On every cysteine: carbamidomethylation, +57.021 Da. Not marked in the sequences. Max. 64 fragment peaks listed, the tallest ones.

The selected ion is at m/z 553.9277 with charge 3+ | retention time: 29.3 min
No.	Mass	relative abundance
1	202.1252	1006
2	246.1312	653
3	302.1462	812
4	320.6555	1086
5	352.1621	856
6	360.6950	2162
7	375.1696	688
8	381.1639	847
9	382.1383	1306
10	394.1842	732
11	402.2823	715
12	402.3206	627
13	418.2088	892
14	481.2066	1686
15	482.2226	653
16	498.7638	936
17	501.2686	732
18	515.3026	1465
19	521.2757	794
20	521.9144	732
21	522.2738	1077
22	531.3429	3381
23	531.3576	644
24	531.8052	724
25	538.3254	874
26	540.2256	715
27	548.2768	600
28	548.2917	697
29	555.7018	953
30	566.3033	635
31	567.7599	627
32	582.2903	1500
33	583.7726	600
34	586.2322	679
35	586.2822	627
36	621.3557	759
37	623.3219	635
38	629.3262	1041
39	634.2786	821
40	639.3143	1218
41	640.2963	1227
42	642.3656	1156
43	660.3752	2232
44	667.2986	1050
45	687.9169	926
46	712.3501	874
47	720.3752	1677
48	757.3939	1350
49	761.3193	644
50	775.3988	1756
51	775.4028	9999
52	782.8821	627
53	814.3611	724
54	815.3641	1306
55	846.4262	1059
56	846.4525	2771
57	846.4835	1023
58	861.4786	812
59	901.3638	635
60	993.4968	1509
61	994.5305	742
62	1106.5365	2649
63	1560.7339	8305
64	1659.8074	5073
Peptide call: VHDEWFADEEKVR (confidence 0.99)
Formula: C74H106N20O24
Matched intensity: 27%
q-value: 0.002
Order not shown by the fragments: H2-D3, K11-R13
Annotation:
ion	m/z
b3+	352.16
internal-HDE	382.14
y3+	402.28
b4+	481.21
y5-H2O+	642.37
y5+	660.38
b5+	667.30
y6-H2O+	757.39
y6+	775.40
b6+	814.36
y7+	846.43
y8+	993.50
y12+	1560.73

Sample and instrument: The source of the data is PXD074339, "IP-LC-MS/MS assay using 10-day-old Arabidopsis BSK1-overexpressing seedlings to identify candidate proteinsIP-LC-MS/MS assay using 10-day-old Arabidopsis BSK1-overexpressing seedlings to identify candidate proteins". Sample organism: Arabidopsis thaliana. Seedling proteins extracted in sucrose/Tris buffer, anti-GFP magnetic bead immunoprecipitation, DTT reduction, iodoacetamide alkylation, trypsin digestion; Easy-nLC 1200 coupled to timsTOF Pro LC-MS/MS. The sample: material: seedlings; time: 10 days; extract: anti-GFP immunoprecipitation. Proteolysis was carried out with trypsin. Instrument and fragmentation method: timsTOF Pro, CID.